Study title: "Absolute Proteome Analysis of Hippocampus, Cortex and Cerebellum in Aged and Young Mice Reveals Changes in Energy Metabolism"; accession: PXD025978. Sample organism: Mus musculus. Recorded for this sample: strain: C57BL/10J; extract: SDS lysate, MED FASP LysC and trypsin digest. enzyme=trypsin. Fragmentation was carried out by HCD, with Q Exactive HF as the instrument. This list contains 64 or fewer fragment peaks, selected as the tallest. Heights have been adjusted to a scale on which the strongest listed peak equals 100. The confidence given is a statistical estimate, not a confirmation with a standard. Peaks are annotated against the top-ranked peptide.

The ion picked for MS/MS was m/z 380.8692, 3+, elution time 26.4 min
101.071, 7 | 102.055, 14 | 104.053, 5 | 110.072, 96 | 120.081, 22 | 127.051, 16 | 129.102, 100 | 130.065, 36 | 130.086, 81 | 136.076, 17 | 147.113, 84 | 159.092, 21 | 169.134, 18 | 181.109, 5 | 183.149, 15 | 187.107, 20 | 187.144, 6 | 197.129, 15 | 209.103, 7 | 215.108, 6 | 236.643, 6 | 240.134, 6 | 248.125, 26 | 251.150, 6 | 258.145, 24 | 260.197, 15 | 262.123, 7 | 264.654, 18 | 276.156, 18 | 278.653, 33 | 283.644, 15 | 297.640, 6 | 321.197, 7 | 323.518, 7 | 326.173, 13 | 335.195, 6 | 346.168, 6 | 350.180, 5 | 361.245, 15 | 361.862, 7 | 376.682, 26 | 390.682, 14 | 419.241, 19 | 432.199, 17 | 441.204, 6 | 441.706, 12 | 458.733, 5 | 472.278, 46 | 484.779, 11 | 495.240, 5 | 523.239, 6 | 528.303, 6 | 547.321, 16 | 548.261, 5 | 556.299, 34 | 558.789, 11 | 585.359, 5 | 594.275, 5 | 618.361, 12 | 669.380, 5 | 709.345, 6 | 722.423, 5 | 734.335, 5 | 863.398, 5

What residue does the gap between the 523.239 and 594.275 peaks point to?
Gap of 71.036 observed, consistent with residue mass 71.037 for alanine (A).

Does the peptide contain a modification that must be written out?
None.

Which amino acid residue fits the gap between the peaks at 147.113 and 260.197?
The gap comes to 113.084. The residue that fits is leucine or isoleucine (L/I), residue mass 113.084.

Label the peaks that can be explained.
147.113 = y1; 260.197 = y2; 361.245 = y3; 547.321 = y4; 618.361 = y5; 484.779 = y8^2+; 323.518 = y8^3+; 361.862 = y9^3+; 523.239 = b5; 262.123 = b5^2+; 594.275 = b6; 297.640 = b6^2+; 390.682 = b7^2+; 441.204 = b8^2+; 129.102 = y1-H2O; 130.086 = y1-NH3; 863.398 = b8-H2O; 432.199 = b8-H2O^2+; 495.240 = a5; 110.072 = imm H; 159.092 = imm W

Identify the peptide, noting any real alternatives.
GDGRHAWTLK
Certainty: firm